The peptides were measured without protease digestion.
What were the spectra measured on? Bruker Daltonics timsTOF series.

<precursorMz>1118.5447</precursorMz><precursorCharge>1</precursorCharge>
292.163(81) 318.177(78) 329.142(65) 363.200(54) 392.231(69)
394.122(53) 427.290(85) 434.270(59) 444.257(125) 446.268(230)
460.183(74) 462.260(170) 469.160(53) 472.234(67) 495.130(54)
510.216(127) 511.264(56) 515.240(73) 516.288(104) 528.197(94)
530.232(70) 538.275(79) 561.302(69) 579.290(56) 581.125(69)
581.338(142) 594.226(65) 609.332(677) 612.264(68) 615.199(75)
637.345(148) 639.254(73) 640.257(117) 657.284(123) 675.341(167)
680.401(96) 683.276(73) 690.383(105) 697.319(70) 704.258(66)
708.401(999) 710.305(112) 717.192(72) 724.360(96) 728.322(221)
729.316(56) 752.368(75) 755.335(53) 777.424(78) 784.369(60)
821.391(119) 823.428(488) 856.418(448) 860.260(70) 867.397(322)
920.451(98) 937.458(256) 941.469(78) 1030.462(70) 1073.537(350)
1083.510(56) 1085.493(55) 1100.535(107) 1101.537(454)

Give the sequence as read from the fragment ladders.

Converting the precursor at m/z 1118.5447 (1+) to neutral mass gives 1117.537 Da.

y ladder from the C-terminus, baseline water + proton = 19.018:
y? 510.216: +491.198 = an unresolved gap
y? 657.284: +147.068 = F
y? 728.322: +71.038 = A
y? 856.418: +128.096 = K
Beyond the last y ion, up to the whole peptide (MH+): 262.13 = a gap consistent with V + Y

With a proton (1.007) as the starting point, the b ladder from the N-terminus reads:
b? 462.260: +461.253 = an unresolved gap
b? 609.332: +147.072 = F
b? 708.401: +99.069 = V
b? 823.428: +115.027 = D
b? 937.458: +114.030 = N
Final b -> MH+ less water: 163.08 = Y

From these steps alone: (262.13 Da)KAFVDNY.

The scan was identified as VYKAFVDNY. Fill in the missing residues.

VY accounts for the 262.13 gap (calc. 262.132).
Total: 1117.544 Da calculated, 1117.537 Da from the precursor.

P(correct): 0.99
Peak identities: 510.216 -> y4, 657.284 -> y5, 728.322 -> y6, 856.418 -> y7, 462.260 -> b4, 609.332 -> b5, 708.401 -> b6, 823.428 -> b7, 937.458 -> b8, 640.257 -> y5-17, 710.305 -> y6-18, 444.257 -> b4-18, 690.383 -> b6-18, 920.451 -> b8-17, 434.270 -> a4, 581.338 -> a5, 680.401 -> a6, 1100.535 -> p-18, 1101.537 -> p-17, 292.163 -> internal YK, 318.177 -> internal AFV, 329.142 -> internal VDN, 363.200 -> internal YKA, 446.268 -> internal KAFV, 729.316 -> y6 13C